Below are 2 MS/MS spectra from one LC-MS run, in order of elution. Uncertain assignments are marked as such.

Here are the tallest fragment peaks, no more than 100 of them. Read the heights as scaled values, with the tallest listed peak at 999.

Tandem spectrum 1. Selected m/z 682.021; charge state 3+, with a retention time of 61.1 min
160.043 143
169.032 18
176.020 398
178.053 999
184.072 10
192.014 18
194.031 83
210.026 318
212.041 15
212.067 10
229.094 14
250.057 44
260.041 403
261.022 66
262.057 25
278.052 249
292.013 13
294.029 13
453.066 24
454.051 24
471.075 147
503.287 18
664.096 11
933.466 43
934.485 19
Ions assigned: 503.287 = y5 | 933.466 = y9 | 229.094 = b2 +NN | 212.067 = b2-NH3
Putative IDs:
1. NNGNILVNSK(+57.02)PADFPASTK (prob. 25%)
2. (+57.02)-NNGNILVNSKPADFPASTK (prob. 10%)
Observed mass: 2043.041 Da

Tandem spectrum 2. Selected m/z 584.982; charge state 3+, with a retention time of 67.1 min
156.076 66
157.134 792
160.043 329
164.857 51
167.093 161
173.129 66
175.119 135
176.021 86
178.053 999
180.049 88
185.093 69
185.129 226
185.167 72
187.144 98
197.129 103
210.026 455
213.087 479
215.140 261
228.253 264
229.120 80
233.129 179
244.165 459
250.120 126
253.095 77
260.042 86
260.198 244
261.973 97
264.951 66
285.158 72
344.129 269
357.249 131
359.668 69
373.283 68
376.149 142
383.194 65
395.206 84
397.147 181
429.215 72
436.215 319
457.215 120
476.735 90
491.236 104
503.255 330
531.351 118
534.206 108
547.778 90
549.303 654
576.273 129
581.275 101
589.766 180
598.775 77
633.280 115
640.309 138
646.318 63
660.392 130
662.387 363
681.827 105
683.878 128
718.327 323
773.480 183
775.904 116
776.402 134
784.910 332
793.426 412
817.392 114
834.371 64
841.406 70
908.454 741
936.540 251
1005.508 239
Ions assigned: 260.198 = y2 +LK | 373.283 = y3 +L | 187.144 = y3^2 | 531.351 = y5 +GT | 660.392 = y6 +E | 773.480 = y7 +L | 936.540 = y8 +Y | 683.878 = y11^2 +H(+57.02)HV | 784.910 = y13^2 +SD | 185.129 = b2 +AL | 581.275 = b5 +SDH(+57.02) | 718.327 = b6 +H | 359.668 = b6^2 | 817.392 = b7 +V | 640.309 = b11^2 | 775.904 = y13-H2O^2 | 776.402 = y13-NH3^2 | 681.827 = b12-H2O^2 | 157.134 = a2 | 244.165 = a3 | 397.147 = int SDH(+57.02) | 534.206 = int SDH(+57.02)H
Putative IDs:
1. ALSDH(+57.02)HVYLEGTLLK (prob. 55%)
2. ALSDHH(+57.02)VYLEGTLLK (prob. 20%)
Observed mass: 1751.924 Da

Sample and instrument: Organism: Temnothorax nylanderi. The digestion used trypsin. Run on Q Exactive HF, fragmented with HCD.